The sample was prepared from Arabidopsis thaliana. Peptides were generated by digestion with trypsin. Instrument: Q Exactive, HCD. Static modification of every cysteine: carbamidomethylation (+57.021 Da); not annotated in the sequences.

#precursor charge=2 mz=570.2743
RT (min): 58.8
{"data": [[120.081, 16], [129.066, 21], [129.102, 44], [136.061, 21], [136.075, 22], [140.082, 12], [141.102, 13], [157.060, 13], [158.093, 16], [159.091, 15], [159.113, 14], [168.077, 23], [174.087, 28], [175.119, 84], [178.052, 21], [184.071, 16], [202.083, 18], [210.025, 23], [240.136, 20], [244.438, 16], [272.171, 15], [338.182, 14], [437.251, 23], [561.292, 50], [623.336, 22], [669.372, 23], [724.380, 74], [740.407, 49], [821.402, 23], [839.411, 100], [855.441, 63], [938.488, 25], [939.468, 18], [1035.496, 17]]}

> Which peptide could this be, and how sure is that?
NSVDTWVYR
Conf.: 90%

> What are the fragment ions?
y6 = 839.41 | y1 = 175.12 | y5 = 724.38 | a2 = 174.09 | y7 = 938.49 | y6-H2O = 821.40 | y3 = 437.25 | imm. Y = 136.08 | y4 = 623.34 | b2 = 202.08 | y1-NH3 = 158.09 | b2-H2O = 184.07 | imm. W = 159.09 | y2 = 338.18